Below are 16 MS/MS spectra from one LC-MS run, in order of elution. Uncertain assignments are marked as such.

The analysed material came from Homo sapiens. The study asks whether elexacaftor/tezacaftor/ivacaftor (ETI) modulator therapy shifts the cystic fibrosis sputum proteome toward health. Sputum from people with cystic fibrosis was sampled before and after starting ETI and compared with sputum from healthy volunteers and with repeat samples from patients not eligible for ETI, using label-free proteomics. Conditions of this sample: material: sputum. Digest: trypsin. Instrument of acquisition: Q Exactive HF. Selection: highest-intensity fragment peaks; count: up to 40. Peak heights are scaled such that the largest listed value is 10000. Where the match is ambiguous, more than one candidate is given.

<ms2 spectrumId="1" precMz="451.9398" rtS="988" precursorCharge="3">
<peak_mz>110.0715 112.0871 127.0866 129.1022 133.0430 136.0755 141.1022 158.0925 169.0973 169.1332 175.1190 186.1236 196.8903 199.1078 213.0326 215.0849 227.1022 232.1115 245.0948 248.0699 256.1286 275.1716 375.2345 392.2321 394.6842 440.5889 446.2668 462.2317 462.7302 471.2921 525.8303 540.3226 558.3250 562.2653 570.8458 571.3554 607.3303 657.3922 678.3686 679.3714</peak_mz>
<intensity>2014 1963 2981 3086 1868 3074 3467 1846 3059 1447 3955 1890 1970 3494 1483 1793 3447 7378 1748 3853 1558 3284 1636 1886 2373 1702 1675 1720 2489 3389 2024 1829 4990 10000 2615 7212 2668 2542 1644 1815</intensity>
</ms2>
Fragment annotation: 175.1190: y1+, 375.2345: y3+, 571.3554: y5+, 570.8458: y11++, 540.3226: b5+, 392.2321: b7++, 158.0925: y1-NH3+, 446.2668: parent-NH3+++, 112.0871: imm(R-NH3)
Likeliest peptide: (cam)-RGLVGSRPVVTR (outside chance)
Measured neutral mass: 1352.798 Da

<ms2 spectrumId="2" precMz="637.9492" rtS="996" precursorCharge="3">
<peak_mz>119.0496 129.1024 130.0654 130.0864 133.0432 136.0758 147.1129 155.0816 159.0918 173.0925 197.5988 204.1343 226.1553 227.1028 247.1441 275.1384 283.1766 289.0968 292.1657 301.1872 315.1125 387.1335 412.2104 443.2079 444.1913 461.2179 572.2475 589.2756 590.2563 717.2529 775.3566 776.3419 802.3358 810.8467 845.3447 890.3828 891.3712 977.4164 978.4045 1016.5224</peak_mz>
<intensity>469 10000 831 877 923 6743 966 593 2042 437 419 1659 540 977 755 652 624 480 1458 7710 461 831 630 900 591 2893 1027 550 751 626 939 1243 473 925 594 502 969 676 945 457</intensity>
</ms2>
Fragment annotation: 147.1129: y1+, 204.1343: y2+, 301.1872: y3+, 461.2179: y4+, 589.2756: y5+, 775.3566: y6+, 890.3828: y7+, 977.4164: y8+, 810.8467: y13++, 292.1657: b2+, 129.1024: y1-H2O+, 130.0864: y1-NH3+, 283.1766: y3-H2O+, 443.2079: y4-H2O+, 444.1913: y4-NH3+, 572.2475: y5-NH3+, 802.3358: y13-NH3++, 275.1384: b2-NH3+, 155.0816: int PG, 226.1553: int KP, 227.1028: int PE, 289.0968: int QC(cam), 315.1125: int C(cam)PG, 387.1335: int PEC(cam), 133.0432: imm(C(cam)), 136.0758: imm(Y), 159.0918: imm(W)
Likeliest peptide: YKKPEC(cam)Q(deam)SDWQC(cam)PGK (favoured) / YKKPEC(cam)QSDWQ(deam)C(cam)PGK (outside chance)
The peaks do not settle the modification site.
From protein: Antileukoproteinase (SLPI, P03973)
Measured neutral mass: 1910.826 Da

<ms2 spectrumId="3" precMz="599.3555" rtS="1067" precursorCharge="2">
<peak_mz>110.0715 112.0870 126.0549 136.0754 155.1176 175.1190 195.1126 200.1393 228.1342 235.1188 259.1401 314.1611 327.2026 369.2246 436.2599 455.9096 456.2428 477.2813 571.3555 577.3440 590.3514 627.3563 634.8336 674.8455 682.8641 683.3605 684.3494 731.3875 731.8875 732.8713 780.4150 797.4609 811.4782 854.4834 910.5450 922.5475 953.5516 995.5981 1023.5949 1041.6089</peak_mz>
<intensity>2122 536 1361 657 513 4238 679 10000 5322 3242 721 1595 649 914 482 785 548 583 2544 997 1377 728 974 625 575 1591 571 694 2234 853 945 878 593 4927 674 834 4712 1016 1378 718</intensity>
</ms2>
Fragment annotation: 175.1190: y1+, 571.3555: y5+, 436.2599: y8++, 228.1342: b2+, 327.2026: b3+, 627.3563: b6+, 922.5475: b9+, 1023.5949: b10+, 259.1401: y2-NH3+, 797.4609: y7-NH3+, 854.4834: y8-NH3+, 953.5516: y9-NH3+, 477.2813: y9-NH3++, 200.1393: a2+, 995.5981: a10+, 590.3514: parent-H2O++, 112.0870: imm(R-NH3)
Likeliest peptide: (cam)-GLVGSRPVVTR (favoured)
Measured neutral mass: 1196.696 Da

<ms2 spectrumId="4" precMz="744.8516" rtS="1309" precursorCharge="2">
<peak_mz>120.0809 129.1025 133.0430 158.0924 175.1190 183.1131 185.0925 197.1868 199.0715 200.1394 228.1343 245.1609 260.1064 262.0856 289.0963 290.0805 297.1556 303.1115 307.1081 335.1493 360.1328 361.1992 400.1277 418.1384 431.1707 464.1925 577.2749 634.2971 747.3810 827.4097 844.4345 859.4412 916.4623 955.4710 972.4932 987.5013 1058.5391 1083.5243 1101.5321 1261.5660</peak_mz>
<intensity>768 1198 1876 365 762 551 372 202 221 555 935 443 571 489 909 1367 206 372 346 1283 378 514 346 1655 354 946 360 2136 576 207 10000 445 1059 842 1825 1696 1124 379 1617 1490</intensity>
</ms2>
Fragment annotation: 175.1190: y1+, 335.1493: y2+, 464.1925: y3+, 577.2749: y4+, 634.2971: y5+, 747.3810: y6+, 844.4345: y7+, 972.4932: y8+, 1101.5321: y9+, 1261.5660: y10+, 228.1343: b3+, 158.0924: y1-NH3+, 827.4097: y7-NH3+, 955.4710: y8-NH3+, 1083.5243: y9-H2O+, 200.1394: a3+, 260.1064: int VC(cam), 262.0856: int C(cam)E-CO, 290.0805: int C(cam)E, 400.1277: int C(cam)EQ-H2O, 418.1384: int C(cam)EQ, 133.0430: imm(C(cam))
Likeliest peptide: GAVC(cam)EQPLGLEC(cam)R (secure)
Precursor error: +1.7 ppm
Explained intensity: 73%
From protein: Mucin-5B (MUC5B, Q9HC84)
Measured neutral mass: 1487.689 Da
Specificity: one end was not made by the enzyme

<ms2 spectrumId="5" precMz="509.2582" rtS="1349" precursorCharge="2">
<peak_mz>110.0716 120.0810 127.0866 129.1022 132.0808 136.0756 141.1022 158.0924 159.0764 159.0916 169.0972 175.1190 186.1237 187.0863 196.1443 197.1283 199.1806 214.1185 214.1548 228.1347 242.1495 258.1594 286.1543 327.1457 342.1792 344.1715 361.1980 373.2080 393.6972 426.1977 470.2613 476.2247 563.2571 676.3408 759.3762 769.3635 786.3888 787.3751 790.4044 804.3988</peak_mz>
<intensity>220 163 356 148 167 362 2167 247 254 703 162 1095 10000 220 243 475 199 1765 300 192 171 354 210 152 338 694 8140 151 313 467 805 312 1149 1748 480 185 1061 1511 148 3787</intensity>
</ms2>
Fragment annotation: 175.1190: y1+, 361.1980: y2+, 476.2247: y3+, 563.2571: y4+, 676.3408: y5+, 804.3988: y6+, 214.1185: b2+, 342.1792: b3+, 158.0924: y1-NH3+, 344.1715: y2-NH3+, 786.3888: y6-H2O+, 787.3751: y6-NH3+, 393.6972: y6-H2O++, 186.1237: a2+, 214.1548: int QL-CO, 228.1347: int VQ, 242.1495: int QL, 159.0916: imm(W)
Likeliest peptide: (cam)-GVQLSDWR (favoured)
Measured neutral mass: 1016.502 Da

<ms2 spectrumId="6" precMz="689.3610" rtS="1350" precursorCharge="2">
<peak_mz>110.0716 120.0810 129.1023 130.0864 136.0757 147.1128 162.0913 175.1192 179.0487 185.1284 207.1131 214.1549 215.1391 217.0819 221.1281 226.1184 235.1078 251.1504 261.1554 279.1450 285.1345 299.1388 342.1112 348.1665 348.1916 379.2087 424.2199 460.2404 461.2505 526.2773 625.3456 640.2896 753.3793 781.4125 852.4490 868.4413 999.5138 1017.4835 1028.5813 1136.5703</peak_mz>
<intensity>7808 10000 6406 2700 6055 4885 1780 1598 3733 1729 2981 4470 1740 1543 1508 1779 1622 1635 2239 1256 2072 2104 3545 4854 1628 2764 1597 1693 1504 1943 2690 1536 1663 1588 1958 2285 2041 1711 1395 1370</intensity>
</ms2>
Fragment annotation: 147.1128: y1+, 261.1554: y2+, 424.2199: y3+, 640.2896: y5+, 753.3793: y6+, 852.4490: y7+, 999.5138: y8+, 1136.5703: y9+, 379.2087: b3+, 526.2773: b4+, 625.3456: b5+, 129.1023: y1-H2O+, 130.0864: y1-NH3+, 214.1549: a2+, 217.0819: int SE, 251.1504: int LH, 285.1345: int HF, 110.0716: imm(H), 120.0810: imm(F), 136.0757: imm(Y)
Likeliest peptide: (cam)-ALHFVISEYNK (uncertain) / ALH(cam)FVISEYNK (outside chance)
The peaks do not settle the modification site.
Measured neutral mass: 1376.707 Da

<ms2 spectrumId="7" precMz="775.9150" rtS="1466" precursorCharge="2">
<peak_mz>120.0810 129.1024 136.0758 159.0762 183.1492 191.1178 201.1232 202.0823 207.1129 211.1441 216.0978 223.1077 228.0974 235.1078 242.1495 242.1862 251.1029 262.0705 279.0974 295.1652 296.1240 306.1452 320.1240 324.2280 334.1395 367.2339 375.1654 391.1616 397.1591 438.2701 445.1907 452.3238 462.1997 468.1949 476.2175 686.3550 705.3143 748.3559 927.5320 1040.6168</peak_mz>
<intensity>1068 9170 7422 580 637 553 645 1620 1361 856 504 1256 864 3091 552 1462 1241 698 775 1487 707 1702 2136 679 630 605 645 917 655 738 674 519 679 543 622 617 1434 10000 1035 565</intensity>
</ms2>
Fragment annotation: 296.1240: y2+, 242.1862: b2+, 452.3238: b4+, 927.5320: b8+, 1040.6168: b9+, 279.0974: y2-NH3+, 324.2280: int PLL, 438.2701: int PLLN, 476.2175: int LNTM(ox), 686.3550: int PLLNTM(ox), 136.0758: imm(Y)
Likeliest peptide: LKPLLNTM(ox)IQSNY (probable)
Precursor error: -1.3 ppm
Explained intensity: 24%
From protein: Transcobalamin-1 (TCN1, P20061)
Measured neutral mass: 1549.815 Da
Specificity: one end was not made by the enzyme

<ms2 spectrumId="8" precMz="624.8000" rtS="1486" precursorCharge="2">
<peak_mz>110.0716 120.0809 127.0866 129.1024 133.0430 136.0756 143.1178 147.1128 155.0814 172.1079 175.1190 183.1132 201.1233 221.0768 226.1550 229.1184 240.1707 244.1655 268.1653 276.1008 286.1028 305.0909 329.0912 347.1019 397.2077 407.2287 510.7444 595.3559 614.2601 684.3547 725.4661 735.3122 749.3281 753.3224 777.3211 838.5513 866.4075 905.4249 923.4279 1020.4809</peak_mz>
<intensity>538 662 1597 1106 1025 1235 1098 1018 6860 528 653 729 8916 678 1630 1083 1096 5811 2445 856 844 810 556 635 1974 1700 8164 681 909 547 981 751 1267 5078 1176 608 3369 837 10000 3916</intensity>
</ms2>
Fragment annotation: 147.1128: y1+, 244.1655: y2+, 407.2287: y3+, 753.3224: y6+, 866.4075: y7+, 923.4279: y8+, 1020.4809: y9+, 510.7444: y9++, 229.1184: b2+, 129.1024: y1-H2O+, 226.1550: y2-H2O+, 735.3122: y6-H2O+, 905.4249: y8-H2O+, 201.1233: a2+, 127.0866: int PG-CO, 155.0814: int PG, 268.1653: int LPG, 329.0912: int EGC(cam)-H2O, 347.1019: int EGC(cam), 397.2077: int PGLE, 614.2601: int PGLEGC(cam), 133.0430: imm(C(cam)), 136.0756: imm(Y)
Likeliest peptide: DLPGLEGC(cam)YPK (secure)
Precursor error: -0.1 ppm
Explained intensity: 84%
From protein: Mucin-5B (MUC5B, Q9HC84)
Measured neutral mass: 1247.585 Da
Specificity: one end was not made by the enzyme

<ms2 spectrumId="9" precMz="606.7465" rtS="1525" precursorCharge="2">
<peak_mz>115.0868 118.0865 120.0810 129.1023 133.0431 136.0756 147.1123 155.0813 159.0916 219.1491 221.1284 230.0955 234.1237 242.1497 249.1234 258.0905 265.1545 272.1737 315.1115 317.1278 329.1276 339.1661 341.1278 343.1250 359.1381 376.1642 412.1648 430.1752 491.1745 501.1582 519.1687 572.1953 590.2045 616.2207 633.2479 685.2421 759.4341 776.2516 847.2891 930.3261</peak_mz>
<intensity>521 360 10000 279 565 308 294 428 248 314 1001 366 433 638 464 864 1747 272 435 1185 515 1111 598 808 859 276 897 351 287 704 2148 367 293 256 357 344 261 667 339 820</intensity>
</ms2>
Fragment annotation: 118.0865: y1+, 265.1545: y2+, 258.0905: b2+, 359.1381: b3+, 519.1687: b4+, 616.2207: b5+, 776.2516: b6+, 847.2891: b7+, 341.1278: b3-H2O+, 501.1582: b4-H2O+, 930.3261: b8-H2O+, 133.0431: a1+, 230.0955: a2+, 491.1745: a4+, 221.1284: int TF-CO, 249.1234: int TF, 329.1276: int PC(cam)A, 430.1752: int PC(cam)AT, 120.0810: imm(F)
Likeliest peptide: C(cam)PTC(cam)PC(cam)ATFV (secure)
Precursor error: +0.9 ppm
Explained intensity: 69%
From protein: Mucin-5B (MUC5B, Q9HC84)
Measured neutral mass: 1211.478 Da
Specificity: one end was not made by the enzyme

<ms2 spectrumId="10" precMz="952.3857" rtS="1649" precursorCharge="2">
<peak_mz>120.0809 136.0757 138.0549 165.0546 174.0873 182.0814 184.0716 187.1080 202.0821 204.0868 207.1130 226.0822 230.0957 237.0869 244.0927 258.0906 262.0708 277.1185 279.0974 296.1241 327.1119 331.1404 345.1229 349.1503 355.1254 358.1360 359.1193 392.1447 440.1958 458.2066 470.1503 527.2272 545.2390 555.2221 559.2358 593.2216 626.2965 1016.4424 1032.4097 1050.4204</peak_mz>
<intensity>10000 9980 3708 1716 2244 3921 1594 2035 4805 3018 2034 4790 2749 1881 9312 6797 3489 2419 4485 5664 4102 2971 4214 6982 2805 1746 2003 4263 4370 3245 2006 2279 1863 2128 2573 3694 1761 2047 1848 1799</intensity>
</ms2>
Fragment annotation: 182.0814: y1+, 296.1241: y2+, 202.0821: b2+, 349.1503: b3+, 593.2216: b5+, 1050.4204: b9+, 279.0974: y2-NH3+, 184.0716: b2-H2O+, 331.1404: b3-H2O+, 1032.4097: b9-H2O+, 174.0873: a2+, 187.1080: int SV, 226.0822: int EN-H2O, 230.0957: int PC(cam)-CO, 244.0927: int EN, 258.0906: int PC(cam), 277.1185: int FE, 327.1119: int PC(cam)S-H2O, 345.1229: int PC(cam)S, 358.1360: int NEN, 392.1447: int FED, 458.2066: int PC(cam)SL, 545.2390: int PC(cam)SLS, 120.0809: imm(F), 136.0757: imm(Y)
Likeliest peptide: NSFEDPC(cam)SLSVENENY (probable)
Precursor error: -0.5 ppm
Explained intensity: 74%
From protein: Mucin-5B (MUC5B, Q9HC84)
Measured neutral mass: 1902.757 Da
Specificity: one end was not made by the enzyme

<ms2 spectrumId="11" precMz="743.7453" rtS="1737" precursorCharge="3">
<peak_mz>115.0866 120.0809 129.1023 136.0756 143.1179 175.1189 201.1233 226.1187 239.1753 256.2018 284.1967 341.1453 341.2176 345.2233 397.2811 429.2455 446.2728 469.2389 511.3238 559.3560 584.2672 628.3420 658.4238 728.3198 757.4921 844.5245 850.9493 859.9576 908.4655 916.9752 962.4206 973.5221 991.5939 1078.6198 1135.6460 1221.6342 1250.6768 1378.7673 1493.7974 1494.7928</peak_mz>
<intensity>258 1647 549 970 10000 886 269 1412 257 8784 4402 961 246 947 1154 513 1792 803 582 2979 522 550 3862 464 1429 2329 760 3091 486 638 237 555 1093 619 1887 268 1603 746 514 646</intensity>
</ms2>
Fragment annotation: 175.1189: y1+, 345.2233: y3+, 446.2728: y4+, 559.3560: y5+, 658.4238: y6+, 757.4921: y7+, 844.5245: y8+, 991.5939: y9+, 1078.6198: y10+, 1135.6460: y11+, 1250.6768: y12+, 1378.7673: y13+, 1493.7974: y14+, 859.9576: y16++, 916.9752: y17++, 973.5221: y18++, 284.1967: b2+, 397.2811: b3+, 511.3238: b4+, 429.2455: y4-NH3+, 850.9493: y16-H2O++, 908.4655: y17-NH3++, 143.1179: a1+, 256.2018: a2+, 226.1187: int PQ, 341.1453: int PQD, 341.2176: int LLN, 469.2389: int PQDK, 584.2672: int PQDKD, 120.0809: imm(F), 1494.7928: y14+ isotope
Likeliest peptide: (cam)-ILLNPQDKDGSFSVVITGLR (favoured)
Measured neutral mass: 2228.214 Da

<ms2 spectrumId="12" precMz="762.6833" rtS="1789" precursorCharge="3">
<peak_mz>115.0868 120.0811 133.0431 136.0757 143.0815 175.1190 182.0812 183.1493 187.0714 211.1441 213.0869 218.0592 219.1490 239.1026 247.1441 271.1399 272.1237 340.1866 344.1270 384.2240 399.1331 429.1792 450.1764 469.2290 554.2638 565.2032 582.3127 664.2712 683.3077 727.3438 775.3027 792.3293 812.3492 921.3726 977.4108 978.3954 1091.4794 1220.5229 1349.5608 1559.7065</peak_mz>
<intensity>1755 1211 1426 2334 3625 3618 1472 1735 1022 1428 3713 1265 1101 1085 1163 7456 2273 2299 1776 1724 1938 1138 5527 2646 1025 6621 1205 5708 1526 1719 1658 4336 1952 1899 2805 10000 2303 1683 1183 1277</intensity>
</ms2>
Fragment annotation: 175.1190: y1+, 450.1764: y3+, 565.2032: y4+, 664.2712: y5+, 792.3293: y6+, 921.3726: y7+, 978.3954: y8+, 1091.4794: y9+, 1220.5229: y10+, 1349.5608: y11+, 1559.7065: y13+, 143.0815: b2+, 271.1399: b3+, 384.2240: b4+, 727.3438: b7+, 775.3027: y6-NH3+, 115.0868: a2+, 183.1493: int LP-CO, 187.0714: int GQ(deam), 211.1441: int LP, 213.0869: int PD, 340.1866: int PLE, 344.1270: int PDM, 469.2290: int PLEE, 554.2638: int PDMPL, 582.3127: int PLEEL, 683.3077: int PDMPLE, 133.0431: imm(C(cam))
Likeliest peptide: AAQLPDMPLEELGQ(deam)QVDC(cam)DR (secure)
Precursor error: -1.0 ppm
Explained intensity: 81%
From protein: Mucin-5B (MUC5B, Q9HC84)
Measured neutral mass: 2285.028 Da

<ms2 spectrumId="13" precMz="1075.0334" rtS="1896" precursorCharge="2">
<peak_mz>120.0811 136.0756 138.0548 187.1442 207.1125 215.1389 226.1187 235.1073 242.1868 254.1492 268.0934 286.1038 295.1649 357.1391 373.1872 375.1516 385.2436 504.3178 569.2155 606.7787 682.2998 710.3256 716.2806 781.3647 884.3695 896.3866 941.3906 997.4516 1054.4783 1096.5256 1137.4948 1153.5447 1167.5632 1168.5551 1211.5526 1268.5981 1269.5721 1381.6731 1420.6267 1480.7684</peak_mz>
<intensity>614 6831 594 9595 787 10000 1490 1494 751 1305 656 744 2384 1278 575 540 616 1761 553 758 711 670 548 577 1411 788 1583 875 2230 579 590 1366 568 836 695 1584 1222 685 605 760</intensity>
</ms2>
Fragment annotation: 295.1649: y2+, 215.1389: b2+, 385.2436: b4+, 1268.5981: b12+, 1381.6731: b13+, 1480.7684: b14+, 187.1442: a2+, 207.1125: int AY-CO, 226.1187: int GPA, 235.1073: int AY, 373.1872: int GPAF, 375.1516: int DSTA, 120.0811: imm(F), 136.0756: imm(Y)
Likeliest peptide: TLLGPAFAEC(cam)HALVDSTAYL (probable)
Precursor error: -1.8 ppm
Explained intensity: 61%
From protein: Mucin-5B (MUC5B, Q9HC84)
Measured neutral mass: 2148.052 Da
Specificity: one end was not made by the enzyme

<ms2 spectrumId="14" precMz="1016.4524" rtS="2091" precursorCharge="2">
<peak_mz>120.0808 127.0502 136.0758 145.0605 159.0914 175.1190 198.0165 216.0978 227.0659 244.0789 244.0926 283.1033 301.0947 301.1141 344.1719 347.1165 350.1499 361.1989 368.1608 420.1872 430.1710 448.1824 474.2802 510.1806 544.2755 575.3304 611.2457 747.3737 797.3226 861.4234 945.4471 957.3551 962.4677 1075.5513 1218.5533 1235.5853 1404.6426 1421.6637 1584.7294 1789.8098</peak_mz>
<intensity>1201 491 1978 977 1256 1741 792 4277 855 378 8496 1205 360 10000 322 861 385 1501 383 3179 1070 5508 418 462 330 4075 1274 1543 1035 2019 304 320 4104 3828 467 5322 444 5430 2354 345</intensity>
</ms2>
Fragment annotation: 175.1190: y1+, 361.1989: y2+, 474.2802: y3+, 575.3304: y4+, 747.3737: y6+, 861.4234: y7+, 962.4677: y8+, 1075.5513: y9+, 1235.5853: y10+, 1421.6637: y11+, 1584.7294: y12+, 244.0926: b2+, 301.1141: b3+, 448.1824: b4+, 611.2457: b5+, 797.3226: b6+, 957.3551: b7+, 344.1719: y2-NH3+, 945.4471: y8-NH3+, 1218.5533: y10-NH3+, 1404.6426: y11-NH3+, 283.1033: b3-H2O+, 430.1710: b4-H2O+, 145.0605: a1+, 216.0978: a2+, 420.1872: a4+, 347.1165: int WC(cam), 350.1499: int YW, 368.1608: int GFY, 510.1806: int YWC(cam), 120.0808: imm(F), 136.0758: imm(Y), 159.0914: imm(W)
Likeliest peptide: (cam)-DAGFYWC(cam)LTNGDTLWR (favoured) / D(cam)AGFYWC(cam)LTNGDTLWR (outside chance)
The peaks do not settle the modification site.
Measured neutral mass: 2030.890 Da

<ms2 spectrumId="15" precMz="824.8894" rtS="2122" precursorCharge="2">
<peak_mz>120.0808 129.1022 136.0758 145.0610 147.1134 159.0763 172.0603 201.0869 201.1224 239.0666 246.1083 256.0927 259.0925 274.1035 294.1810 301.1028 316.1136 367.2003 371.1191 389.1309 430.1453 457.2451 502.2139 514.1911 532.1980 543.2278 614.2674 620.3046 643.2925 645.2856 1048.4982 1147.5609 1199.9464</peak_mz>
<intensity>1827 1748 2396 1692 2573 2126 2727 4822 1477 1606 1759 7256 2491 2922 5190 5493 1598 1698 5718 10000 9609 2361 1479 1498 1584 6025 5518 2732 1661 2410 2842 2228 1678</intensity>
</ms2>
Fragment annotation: 147.1134: y1+, 294.1810: y2+, 457.2451: y3+, 620.3046: y4+, 1048.4982: y8+, 1147.5609: y9+, 274.1035: b2+, 389.1309: b3+, 502.2139: b4+, 129.1022: y1-H2O+, 256.0927: b2-H2O+, 371.1191: b3-H2O+, 145.0610: a1+, 246.1083: a2+, 201.0869: int EA, 316.1136: int DEA, 120.0808: imm(F), 136.0758: imm(Y)
Likeliest peptide: (cam)-DTDIVDEAIYYFK (favoured)
Measured neutral mass: 1647.764 Da

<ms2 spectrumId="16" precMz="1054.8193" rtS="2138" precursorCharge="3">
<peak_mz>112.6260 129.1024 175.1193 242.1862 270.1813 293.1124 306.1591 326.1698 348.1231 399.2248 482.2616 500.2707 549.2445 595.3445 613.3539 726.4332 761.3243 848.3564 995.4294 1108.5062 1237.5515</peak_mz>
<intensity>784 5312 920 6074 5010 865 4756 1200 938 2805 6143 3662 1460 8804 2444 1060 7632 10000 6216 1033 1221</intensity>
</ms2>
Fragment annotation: 175.1193: y1+, 306.1591: y2+, 549.2445: y4+, 761.3243: y6+, 848.3564: y7+, 995.4294: y8+, 1108.5062: y9+, 1237.5515: y10+, 270.1813: b2+, 399.2248: b3+, 500.2707: b4+, 613.3539: b5+, 726.4332: b6+, 482.2616: b4-H2O+, 595.3445: b5-H2O+, 129.1024: a1+, 242.1862: a2+, 293.1124: int YE, 348.1231: int MDT
Likeliest peptide: (cam)-VIETLLMDTPSSYEAAM(ox)ELFSPDQDMR (uncertain) / (cam)-VIETLLM(ox)DTPSSYEAAMELFSPDQDMR (outside chance)
The peaks do not settle the modification site.
Measured neutral mass: 3161.436 Da